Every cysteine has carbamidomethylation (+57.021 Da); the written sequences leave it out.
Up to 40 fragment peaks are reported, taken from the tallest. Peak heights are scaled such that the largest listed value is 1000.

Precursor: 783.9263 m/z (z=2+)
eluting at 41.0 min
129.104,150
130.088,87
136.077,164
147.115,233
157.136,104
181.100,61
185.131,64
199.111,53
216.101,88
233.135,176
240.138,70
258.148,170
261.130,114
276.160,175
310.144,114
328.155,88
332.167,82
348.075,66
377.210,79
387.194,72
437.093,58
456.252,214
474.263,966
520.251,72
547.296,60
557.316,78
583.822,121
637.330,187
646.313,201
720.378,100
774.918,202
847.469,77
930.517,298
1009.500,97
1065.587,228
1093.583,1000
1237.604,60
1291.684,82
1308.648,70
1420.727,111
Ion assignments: 147.12: y1; 276.16: y2; 377.21: y3; 474.26: y4; 637.33: y5; 847.47: y7; 583.82: y9(2+); 185.13: b2; 557.32: b5; 720.38: b6; 930.52: b8; 1093.58: b9; 547.30: b9(2+); 1291.68: b11; 1420.73: b12; 129.10: y1-18; 130.09: y1-17; 258.15: y2-18; 456.25: y4-18; 157.14: a2; 1065.59: a9; 774.92: precursor-18(2+); 181.10: PT-18 internal; 199.11: PT internal; 310.14: PTE-18 internal; 328.16: PTE internal; 136.08: Imm-Y
Sequence: ALTDRYPLYPTEK [0.99]
Mods: none
Elemental formula: C72H111N17O22
Bond coverage: 9 of 12
Protein match: Serine hydroxymethyltransferase (glyA, A0AAW8R6U3)
Organism: Carnobacterium divergens

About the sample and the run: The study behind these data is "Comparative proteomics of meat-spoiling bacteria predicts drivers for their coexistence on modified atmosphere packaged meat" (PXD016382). Enzyme: trypsin. Run on Q Exactive HF-X, fragmented with HCD.